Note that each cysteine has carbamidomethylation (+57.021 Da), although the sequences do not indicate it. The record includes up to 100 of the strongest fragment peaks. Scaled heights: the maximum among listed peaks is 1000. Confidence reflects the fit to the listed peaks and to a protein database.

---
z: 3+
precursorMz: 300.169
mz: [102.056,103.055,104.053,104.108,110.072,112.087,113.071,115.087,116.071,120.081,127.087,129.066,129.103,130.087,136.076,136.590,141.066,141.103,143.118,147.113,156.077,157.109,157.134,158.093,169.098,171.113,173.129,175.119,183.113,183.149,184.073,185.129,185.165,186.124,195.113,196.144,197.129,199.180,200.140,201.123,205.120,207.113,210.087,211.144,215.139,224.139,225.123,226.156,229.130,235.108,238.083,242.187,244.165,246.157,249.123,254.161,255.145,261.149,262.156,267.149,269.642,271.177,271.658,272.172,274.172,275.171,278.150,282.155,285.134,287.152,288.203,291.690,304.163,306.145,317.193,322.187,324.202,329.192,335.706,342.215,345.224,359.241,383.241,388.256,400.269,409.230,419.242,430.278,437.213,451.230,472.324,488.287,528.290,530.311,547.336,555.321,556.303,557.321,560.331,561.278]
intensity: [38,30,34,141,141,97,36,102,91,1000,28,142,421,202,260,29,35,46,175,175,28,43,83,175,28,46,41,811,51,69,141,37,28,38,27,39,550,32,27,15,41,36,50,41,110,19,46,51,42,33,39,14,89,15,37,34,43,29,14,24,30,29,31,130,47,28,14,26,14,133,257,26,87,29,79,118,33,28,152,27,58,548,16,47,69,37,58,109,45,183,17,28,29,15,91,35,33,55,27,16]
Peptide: QLTHFPR
Assignment confidence: high, 90%
Lower-ranked matches: none
Molecular formula: C41H63N13O10
Monoisotopic mass: 897.4821 Da
Share of listed intensity explained: 29%
Bond coverage: 4 of 6
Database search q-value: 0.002
Neutral mass: 897.485 Da
Residues whose order the peaks leave open: Q1-T3
Fragment ions: imm H 110.072 | imm R-NH3 112.087 | imm F 120.081 | y2++ 136.590 | y1-H2O+ 157.109 | y1-NH3+ 158.093 | y1+ 175.119 | b2-H2O+ 224.139 | b2-NH3+ 225.123 | y2-H2O+ 254.161 | y2-NH3+ 255.145 | y2+ 272.172 | y3+ 419.242 | y4+ 556.303

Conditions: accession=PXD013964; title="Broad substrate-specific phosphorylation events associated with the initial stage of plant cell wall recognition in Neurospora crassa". Species: Neurospora crassa. Experimental condition: strain: FGSC 2489; genotype: wild type; medium: Vogel's salts, pre-grown on 2% sucrose; treatment: D-galacturonic acid + L-rhamnose; dose: 1 mM each; time: 2 minute. Digestion was done with trypsin. The instrument in this experiment was Q Exactive.